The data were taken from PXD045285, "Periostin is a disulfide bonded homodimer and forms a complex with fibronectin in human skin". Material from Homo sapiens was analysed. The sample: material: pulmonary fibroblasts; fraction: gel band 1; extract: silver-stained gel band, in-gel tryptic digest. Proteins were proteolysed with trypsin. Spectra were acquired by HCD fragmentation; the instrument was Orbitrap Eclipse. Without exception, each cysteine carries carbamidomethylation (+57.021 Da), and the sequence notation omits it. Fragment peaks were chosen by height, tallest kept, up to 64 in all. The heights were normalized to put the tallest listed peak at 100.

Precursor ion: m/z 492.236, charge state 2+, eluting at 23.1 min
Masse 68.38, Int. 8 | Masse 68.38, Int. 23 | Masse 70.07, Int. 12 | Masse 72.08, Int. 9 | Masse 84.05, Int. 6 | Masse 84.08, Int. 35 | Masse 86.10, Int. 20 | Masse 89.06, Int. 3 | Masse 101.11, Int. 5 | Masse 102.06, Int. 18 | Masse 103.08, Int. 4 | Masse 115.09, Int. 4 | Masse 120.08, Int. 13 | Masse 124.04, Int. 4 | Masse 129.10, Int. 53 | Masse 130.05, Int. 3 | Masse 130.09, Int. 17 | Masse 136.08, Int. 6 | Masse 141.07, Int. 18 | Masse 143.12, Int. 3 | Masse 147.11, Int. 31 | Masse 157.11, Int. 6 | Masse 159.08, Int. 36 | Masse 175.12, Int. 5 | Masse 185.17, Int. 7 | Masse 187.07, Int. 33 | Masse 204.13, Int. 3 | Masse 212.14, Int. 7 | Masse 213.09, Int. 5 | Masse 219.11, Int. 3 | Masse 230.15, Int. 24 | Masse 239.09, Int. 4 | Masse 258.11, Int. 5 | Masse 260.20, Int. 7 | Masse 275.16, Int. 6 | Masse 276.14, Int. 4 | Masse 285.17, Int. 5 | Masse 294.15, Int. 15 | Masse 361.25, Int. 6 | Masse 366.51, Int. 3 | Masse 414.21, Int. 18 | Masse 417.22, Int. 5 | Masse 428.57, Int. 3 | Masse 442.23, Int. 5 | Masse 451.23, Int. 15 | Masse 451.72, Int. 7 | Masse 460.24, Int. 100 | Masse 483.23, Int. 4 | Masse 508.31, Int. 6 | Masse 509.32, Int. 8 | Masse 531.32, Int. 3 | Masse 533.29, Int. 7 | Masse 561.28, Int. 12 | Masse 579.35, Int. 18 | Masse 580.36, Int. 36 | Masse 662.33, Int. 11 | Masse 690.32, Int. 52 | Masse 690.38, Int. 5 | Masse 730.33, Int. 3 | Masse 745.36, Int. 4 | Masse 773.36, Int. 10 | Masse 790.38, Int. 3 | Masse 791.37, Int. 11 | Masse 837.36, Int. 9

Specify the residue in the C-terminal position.
Lysine, i.e. K.

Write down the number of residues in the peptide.
The peptide has 7 residues.

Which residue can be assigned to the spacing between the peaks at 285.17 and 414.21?
The gap comes to 129.04. The residue that fits is glutamate (E), residue mass 129.04.

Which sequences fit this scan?
1) RQEFEM(ox)K | 0.99

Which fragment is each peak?
* 460.24 = precursor-CH4SO^2
* 129.10 = y1-H2O
* 690.32 = b5
* 84.08 = K-NH3 immonium
* 147.11 = y1
* 230.15 = y2-CH4SO
* 102.06 = E immonium
* 414.21 = b3
* 130.09 = y1-NH3
* 294.15 = y2
* 120.08 = F immonium
* 561.28 = b4
* 662.33 = a5
* 773.36 = b6-CH4SO
* 837.36 = b6
* 533.29 = a4
* 84.05 = E-H2O immonium
* 101.11 = K immonium
* 285.17 = b2
* 276.14 = y2-H2O
* 483.23 = precursor-H2O^2

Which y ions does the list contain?
y1 and y2.

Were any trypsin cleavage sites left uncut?
The peptide has 1, after R1.

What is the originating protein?
Alpha-2-macroglobulin (A2M, Q7SIH1, Bos taurus), residues 313 to 319.